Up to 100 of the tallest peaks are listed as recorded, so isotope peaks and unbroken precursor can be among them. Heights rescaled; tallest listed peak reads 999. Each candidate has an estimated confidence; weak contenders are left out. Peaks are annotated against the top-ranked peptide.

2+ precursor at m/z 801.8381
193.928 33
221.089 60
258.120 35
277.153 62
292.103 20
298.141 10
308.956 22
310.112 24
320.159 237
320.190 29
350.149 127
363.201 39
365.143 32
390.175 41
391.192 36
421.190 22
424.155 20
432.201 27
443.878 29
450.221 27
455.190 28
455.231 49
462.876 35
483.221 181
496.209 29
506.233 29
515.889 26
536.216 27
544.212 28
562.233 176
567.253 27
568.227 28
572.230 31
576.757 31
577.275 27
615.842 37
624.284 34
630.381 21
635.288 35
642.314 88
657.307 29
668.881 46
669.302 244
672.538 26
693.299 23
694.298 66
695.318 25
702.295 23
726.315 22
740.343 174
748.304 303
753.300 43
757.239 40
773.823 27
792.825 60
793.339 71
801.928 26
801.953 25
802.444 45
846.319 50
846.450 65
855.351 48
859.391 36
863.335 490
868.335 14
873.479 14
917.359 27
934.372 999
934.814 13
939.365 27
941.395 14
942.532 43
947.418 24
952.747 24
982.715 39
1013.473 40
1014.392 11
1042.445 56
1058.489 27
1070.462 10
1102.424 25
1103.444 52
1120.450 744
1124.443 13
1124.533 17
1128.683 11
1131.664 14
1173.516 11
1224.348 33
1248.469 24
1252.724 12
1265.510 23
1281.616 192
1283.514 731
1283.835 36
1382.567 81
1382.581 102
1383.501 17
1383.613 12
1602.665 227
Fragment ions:
* 390.18 = y3
* 562.23 = y5
* 748.30 = y6
* 863.34 = y7
* 934.37 = y8
* 1120.45 = y9
* 1283.51 = y10
* 1382.58 = y11
* 221.09 = b2
* 320.16 = b3
* 483.22 = b4
* 669.30 = b5
* 740.34 = b6
* 855.35 = b7
* 544.21 = y5-H2O
* 1102.42 = y9-H2O
* 1265.51 = y10-H2O
* 702.30 = b12-H2O²⁺
* 455.23 = a4
* 792.83 = p-H2O²⁺
* 1602.67 = p
* 350.15 = int. YW
* 421.19 = int. YWA
* 536.22 = int. YWAD
Best match: GYVYWADWGDHAY (prob. 99%)
Calculated monoisotopic mass: 1601.6575 Da; Precursor error: +2.6 ppm; Intensity explained: 67%; Bonds covered: 8 of 12; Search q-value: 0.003; Source protein: Low-density lipoprotein receptor-related protein 2 (Lrp2, A2ARV4); Organism: Mus musculus; Order not fixed by the main ion series: G1-Y2, G9-D10, H11-Y13

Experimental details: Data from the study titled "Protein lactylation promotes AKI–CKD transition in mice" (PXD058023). The sample material stems from Mus musculus. The sample: material: kidney. Proteolytic enzyme: trypsin. Analysis was carried out on timsTOF Pro. The software merged each recognised isotope cluster into one peak at charge 1.